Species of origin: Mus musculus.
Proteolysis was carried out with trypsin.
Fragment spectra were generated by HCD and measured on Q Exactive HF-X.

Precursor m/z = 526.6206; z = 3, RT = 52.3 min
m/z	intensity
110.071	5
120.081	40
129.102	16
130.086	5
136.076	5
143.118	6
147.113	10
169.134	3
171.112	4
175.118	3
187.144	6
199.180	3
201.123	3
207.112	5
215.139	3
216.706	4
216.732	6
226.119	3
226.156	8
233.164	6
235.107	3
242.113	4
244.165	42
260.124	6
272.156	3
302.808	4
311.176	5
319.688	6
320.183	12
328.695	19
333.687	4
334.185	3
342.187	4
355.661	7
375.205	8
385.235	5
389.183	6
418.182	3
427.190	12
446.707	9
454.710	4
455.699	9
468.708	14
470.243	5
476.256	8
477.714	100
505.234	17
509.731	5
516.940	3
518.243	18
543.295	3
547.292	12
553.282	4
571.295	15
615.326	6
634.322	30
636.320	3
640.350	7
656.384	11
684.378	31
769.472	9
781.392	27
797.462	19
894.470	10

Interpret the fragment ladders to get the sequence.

Since the precursor at m/z 526.6206 has charge 3+, its neutral mass is 1576.840 Da.

The y ions, taken from the C-terminus, build up from water plus a proton (19.018):
y1 147.113: +128.095 = K
y2 244.165: +97.052 = P
y3 375.205: +131.040 = M
y4 476.256: +101.051 = T
y5 547.292: +71.036 = A
y6 634.322: +87.030 = S
y7 781.392: +147.070 = F
y8 894.470: +113.078 = L/I
How far from the last y ion to MH+? 683.38 = a stretch that the mass alone does not identify

Series: b; read from: N-terminus; start: a proton (1.007):
b 342.187: +341.180 = a stretch that the mass alone does not identify
b 470.243: +128.056 = Q
b 571.295: +101.052 = T
b 684.378: +113.083 = L/I
b 797.462: +113.084 = L/I

From these steps alone: [341.180 Da]QTLLFSATMPK. Leu and Ile weigh the same, so both are written L.

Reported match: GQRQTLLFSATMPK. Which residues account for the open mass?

341.180 = GQR (calculated 341.181)
Its calculated mass is 1576.840 Da, and the precursor gives 1576.840.

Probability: 0.99
Assignments: [(120.08, "immonium F"), (129.10, "y1-H2O"), (130.09, "y1-NH3"), (147.11, "y1"), (187.14, "internal TL-CO"), (207.11, "internal FS-CO"), (215.14, "internal TL"), (226.16, "y2-H2O"), (235.11, "internal FS"), (242.11, "internal SAT-H2O"), (244.17, "y2"), (260.12, "internal SAT"), (333.69, "b6-H2O++"), (342.19, "b3"), (375.21, "y3"), (470.24, "b4"), (476.26, "y4"), (543.30, "b10-NH3++"), (547.29, "y5"), (553.28, "b5-H2O"), (571.30, "b5"), (634.32, "y6"), (656.38, "a6"), (684.38, "b6"), (769.47, "a7"), (781.39, "y7"), (797.46, "b7"), (894.47, "y8")]